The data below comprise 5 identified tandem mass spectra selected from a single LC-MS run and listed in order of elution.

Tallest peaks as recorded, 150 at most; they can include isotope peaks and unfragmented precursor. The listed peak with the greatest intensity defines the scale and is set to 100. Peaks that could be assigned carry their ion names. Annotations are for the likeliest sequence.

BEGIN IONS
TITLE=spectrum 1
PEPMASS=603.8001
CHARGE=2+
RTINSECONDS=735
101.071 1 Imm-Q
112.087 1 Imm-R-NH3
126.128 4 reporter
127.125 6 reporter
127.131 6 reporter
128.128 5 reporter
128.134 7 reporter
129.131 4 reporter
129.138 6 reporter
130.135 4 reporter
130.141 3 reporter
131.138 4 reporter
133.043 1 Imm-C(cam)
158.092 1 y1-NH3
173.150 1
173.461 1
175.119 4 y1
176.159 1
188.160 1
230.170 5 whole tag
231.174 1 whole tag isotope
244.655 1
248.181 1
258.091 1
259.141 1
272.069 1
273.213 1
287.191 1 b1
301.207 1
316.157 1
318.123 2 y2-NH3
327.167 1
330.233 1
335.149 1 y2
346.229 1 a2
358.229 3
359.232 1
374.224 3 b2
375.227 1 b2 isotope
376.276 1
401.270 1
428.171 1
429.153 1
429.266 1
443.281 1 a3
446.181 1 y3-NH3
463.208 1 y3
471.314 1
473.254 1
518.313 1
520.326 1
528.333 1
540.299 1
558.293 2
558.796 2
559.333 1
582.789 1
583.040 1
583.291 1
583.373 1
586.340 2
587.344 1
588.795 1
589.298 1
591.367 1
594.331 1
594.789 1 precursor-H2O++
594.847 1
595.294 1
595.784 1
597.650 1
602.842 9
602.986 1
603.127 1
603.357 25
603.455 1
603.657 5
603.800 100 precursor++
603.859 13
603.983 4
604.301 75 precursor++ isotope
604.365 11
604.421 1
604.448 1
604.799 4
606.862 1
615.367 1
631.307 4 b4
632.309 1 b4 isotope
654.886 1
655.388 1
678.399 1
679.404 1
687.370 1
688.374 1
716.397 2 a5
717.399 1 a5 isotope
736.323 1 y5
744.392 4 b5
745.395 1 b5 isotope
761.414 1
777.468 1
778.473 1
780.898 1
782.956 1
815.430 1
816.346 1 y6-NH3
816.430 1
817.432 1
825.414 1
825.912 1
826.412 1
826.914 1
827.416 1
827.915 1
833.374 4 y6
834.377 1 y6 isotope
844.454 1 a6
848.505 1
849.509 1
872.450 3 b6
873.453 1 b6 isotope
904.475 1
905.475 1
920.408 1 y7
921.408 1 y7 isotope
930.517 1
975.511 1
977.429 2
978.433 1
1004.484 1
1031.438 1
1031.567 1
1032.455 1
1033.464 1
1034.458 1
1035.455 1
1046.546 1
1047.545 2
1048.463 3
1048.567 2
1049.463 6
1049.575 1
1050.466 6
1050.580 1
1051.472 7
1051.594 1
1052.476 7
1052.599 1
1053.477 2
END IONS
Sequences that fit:
1) [TMT6plex]-GSPC[Carbamidomethyl]IQC[Carbamidomethyl]R (very high, 99%)
Bond coverage: 7 of 7
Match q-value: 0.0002
From protein: Uncharacterized protein C3orf20 (C3orf20, Q8ND61)
Taxon: Homo sapiens
Observed mass: 1205.586 Da

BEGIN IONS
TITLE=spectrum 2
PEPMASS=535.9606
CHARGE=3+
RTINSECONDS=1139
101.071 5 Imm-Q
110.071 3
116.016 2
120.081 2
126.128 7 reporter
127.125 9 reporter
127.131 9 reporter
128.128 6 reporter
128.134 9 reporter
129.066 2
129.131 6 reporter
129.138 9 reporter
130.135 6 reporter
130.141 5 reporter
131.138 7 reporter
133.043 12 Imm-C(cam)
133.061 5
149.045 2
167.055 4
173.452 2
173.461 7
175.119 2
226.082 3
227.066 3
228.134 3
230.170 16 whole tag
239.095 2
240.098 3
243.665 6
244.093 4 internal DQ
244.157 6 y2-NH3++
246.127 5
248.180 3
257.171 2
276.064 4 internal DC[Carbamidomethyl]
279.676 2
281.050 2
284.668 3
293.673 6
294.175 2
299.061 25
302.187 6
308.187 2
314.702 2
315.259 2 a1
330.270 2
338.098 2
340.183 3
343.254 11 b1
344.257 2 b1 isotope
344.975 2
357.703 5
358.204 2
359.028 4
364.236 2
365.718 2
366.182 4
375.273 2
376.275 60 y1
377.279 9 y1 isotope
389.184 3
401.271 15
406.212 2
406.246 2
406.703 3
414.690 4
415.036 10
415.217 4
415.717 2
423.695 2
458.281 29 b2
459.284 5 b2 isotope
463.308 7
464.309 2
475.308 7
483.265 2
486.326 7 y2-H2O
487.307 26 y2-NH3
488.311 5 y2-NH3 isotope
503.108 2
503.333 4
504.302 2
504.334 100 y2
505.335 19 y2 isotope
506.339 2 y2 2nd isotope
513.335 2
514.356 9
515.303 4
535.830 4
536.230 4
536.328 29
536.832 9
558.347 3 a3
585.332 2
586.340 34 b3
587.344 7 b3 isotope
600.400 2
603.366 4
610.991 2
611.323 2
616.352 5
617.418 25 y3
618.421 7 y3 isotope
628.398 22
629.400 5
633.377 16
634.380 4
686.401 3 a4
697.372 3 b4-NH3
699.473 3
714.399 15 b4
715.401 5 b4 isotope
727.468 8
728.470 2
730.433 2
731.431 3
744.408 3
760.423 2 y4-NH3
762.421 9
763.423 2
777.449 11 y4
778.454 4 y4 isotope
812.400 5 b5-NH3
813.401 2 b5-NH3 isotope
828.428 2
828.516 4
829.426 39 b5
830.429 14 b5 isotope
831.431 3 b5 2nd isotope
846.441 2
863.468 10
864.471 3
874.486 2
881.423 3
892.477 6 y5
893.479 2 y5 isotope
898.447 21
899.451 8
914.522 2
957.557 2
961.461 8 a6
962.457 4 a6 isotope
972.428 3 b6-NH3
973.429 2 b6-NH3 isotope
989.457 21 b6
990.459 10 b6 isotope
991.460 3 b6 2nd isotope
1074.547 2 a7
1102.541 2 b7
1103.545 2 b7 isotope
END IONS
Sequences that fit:
1) [TMT6plex]-LDQQDC[Carbamidomethyl]IQK[TMT6plex] (very high, 99%)
Bond coverage: 8 of 8
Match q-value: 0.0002
From protein: Adenylate kinase 8 (AK8, Q96MA6)
Taxon: Homo sapiens
Observed mass: 1604.860 Da

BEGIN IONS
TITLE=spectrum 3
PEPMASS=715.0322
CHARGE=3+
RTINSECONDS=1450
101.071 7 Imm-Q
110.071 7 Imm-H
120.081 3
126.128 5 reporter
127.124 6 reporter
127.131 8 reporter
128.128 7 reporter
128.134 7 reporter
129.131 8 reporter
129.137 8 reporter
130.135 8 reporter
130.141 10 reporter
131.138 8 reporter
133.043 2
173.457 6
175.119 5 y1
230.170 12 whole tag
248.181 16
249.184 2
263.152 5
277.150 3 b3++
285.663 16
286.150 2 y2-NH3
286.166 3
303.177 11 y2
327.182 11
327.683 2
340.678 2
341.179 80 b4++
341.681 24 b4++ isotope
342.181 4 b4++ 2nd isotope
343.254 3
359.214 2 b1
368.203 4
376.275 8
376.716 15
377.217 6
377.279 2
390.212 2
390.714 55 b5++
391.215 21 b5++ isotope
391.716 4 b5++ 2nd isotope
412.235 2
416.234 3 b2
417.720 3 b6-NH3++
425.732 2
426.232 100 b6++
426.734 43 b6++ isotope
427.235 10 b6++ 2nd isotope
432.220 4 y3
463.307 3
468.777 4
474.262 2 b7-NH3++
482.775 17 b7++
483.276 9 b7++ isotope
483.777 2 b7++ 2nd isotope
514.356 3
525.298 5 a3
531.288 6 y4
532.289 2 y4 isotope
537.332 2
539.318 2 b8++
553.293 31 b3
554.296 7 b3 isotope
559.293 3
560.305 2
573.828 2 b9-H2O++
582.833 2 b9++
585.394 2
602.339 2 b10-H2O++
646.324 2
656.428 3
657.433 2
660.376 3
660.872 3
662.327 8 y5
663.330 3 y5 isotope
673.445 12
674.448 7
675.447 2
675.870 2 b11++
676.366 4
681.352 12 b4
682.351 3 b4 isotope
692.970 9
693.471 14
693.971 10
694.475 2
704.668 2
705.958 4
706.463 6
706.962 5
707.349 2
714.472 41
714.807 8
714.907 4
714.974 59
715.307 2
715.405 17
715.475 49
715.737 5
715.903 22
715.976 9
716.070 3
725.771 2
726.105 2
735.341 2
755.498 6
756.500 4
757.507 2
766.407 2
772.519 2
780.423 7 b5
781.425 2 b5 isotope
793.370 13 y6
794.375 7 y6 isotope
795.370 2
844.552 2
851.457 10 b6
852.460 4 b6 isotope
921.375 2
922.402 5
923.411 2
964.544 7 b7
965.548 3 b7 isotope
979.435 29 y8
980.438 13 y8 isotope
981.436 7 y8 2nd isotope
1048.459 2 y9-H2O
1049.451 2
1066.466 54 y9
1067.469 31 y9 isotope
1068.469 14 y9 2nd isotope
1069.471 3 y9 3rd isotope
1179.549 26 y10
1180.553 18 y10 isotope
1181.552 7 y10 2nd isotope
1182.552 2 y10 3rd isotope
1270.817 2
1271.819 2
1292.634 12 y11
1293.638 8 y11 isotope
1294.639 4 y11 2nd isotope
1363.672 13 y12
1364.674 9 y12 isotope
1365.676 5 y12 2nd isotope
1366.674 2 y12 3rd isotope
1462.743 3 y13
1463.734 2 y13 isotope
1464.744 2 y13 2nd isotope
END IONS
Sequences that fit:
1) [TMT6plex]-EGHQVALLSGEMMVEQR (very high, 99%)
Bond coverage: 15 of 16
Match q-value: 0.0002
Observed mass: 2142.075 Da

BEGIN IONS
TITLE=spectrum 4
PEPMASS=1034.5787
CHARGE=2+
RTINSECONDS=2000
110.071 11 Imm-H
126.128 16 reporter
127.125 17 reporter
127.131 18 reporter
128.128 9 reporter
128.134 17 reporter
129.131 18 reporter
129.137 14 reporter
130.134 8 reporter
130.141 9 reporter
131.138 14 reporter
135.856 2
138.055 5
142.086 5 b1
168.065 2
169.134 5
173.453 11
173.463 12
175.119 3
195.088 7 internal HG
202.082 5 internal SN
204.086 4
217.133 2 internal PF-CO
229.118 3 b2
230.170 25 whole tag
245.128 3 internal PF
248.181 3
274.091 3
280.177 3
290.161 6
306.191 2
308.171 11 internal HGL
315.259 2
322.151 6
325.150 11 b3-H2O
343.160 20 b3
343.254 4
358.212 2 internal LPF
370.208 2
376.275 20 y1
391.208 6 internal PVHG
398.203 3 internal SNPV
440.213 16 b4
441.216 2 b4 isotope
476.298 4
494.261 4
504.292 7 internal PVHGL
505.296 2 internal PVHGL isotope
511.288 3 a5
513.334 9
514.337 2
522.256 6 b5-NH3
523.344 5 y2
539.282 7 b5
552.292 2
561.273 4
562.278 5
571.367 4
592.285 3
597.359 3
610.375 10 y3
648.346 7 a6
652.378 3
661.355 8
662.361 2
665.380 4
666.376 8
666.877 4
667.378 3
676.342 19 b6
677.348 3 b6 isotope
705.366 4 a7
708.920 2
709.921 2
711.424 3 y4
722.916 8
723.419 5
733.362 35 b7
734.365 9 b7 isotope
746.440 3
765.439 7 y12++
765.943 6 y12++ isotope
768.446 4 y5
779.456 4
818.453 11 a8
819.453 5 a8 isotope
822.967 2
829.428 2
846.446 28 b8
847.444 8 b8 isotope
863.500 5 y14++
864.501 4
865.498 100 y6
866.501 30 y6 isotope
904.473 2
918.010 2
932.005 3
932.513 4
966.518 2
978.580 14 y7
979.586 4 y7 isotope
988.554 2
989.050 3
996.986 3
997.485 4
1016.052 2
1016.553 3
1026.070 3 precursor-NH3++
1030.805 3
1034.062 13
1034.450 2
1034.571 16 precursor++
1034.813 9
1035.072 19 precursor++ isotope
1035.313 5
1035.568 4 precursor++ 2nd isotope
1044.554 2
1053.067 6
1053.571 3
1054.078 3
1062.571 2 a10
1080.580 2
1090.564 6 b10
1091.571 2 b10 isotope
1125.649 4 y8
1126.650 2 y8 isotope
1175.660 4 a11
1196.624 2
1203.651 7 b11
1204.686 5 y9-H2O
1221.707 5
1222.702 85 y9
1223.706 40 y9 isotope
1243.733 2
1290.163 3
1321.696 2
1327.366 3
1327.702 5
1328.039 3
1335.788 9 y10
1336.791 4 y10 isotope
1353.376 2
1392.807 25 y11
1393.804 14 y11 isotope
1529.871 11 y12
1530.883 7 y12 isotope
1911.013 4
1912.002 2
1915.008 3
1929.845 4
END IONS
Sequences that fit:
1) [Acetyl]-VSNPVHGLPFLPGTSFK[TMT6plex] (very high, 99%)
Bond coverage: 16 of 16
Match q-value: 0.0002
From protein: EF-hand domain-containing protein 1 (EFHC1, Q5JVL4)
Taxon: Homo sapiens
Observed mass: 2067.143 Da

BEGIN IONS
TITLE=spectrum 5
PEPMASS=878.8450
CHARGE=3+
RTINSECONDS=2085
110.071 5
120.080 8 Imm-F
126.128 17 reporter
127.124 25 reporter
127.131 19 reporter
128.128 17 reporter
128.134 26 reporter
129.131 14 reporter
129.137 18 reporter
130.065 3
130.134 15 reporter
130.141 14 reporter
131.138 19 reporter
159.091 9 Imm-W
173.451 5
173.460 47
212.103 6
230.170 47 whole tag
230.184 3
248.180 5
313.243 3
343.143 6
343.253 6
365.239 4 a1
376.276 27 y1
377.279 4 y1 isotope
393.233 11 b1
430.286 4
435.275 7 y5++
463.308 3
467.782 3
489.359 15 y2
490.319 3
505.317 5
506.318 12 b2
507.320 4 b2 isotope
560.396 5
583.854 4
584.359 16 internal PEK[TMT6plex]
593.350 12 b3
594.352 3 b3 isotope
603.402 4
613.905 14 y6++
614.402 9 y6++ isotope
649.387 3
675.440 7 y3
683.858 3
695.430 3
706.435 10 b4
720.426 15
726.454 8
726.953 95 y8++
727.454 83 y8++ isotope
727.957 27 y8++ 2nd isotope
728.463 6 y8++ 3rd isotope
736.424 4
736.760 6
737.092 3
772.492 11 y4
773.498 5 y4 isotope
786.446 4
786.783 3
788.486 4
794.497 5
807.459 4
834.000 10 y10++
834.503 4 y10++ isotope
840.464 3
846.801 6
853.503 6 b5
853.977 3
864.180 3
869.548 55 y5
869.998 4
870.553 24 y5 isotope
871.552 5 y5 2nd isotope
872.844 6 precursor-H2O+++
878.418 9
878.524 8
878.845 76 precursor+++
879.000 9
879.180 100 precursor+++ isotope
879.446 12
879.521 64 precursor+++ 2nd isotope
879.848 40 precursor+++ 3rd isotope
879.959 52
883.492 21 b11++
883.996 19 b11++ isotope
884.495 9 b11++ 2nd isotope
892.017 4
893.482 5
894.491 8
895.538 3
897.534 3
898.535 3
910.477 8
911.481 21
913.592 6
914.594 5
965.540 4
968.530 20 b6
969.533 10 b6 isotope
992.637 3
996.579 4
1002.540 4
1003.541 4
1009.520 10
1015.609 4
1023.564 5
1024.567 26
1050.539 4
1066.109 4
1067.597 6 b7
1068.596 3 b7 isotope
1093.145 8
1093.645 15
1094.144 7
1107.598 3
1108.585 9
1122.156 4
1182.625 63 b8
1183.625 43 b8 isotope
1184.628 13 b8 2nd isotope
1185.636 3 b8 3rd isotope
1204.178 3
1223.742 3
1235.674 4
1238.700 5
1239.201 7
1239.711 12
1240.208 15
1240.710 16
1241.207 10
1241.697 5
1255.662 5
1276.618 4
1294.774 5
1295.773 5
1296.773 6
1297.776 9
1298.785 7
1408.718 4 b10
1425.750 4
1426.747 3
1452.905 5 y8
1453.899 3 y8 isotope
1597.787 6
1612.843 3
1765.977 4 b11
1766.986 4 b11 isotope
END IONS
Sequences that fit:
1) [TMT6plex]-YLSLFDVDPEK[TMT6plex]PPWLK[TMT6plex] (very high, 99%)
Bond coverage: 14 of 15
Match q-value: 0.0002
From protein: Fibrous sheath-interacting protein 2 (FSIP2, Q5CZC0)
Taxon: Homo sapiens
Observed mass: 2633.513 Da
Likely co-fragmented peptide: [TMT6plex]-TVPPAVTGITFLSGGQSEEEASINLNAINK[TMT6plex], charge 4, m/z 879.73; its peaks: b2 430.286, y2 490.319, y3 603.402, b5 695.430, y5 788.486, b6 794.497, y7 1015.609

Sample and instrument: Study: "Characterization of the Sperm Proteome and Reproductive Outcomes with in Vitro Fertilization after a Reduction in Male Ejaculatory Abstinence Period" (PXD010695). The specimen is from Homo sapiens. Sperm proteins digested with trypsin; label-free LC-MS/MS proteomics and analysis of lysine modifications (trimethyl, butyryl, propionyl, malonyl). Sample details: material: sperm from semen; clinical group: normal. The sample was digested using trypsin. How were the spectra acquired? On Orbitrap Fusion, using HCD.